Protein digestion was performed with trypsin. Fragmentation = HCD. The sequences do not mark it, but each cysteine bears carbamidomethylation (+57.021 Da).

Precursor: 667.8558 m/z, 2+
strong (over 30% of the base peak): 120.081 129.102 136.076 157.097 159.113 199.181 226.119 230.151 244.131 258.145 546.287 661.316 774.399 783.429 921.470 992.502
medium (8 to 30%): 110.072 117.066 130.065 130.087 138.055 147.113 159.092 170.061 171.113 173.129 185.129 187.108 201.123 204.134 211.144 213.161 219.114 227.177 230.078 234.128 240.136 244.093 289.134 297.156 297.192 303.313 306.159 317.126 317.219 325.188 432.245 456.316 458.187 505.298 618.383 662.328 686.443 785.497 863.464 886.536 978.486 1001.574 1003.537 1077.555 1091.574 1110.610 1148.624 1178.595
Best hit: GVSVAFLDNDLGK (high, 99%)
Mass error: +6.9 ppm | Cleavages seen: 11 of 12 | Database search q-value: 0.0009
Peak identities: y1 = 147.11, y2 = 204.13, y3 = 317.22, y4 = 432.25, y5 = 546.29, y6 = 661.32, y7 = 774.40, y8 = 921.47, y9 = 992.50, y10 = 1091.57, y11 = 1178.60, b2 = 157.10, b3 = 244.13, y1-NH3 = 130.09, y2-NH3 = 187.11, b3-H2O = 226.12, b4-H2O = 325.19, a2 = 129.10, int. VA = 171.11, int. AF = 219.11, int. DN = 230.08, int. SVA-H2O = 240.14, int. SVA = 258.15, int. LDND = 458.19, immonium F = 120.08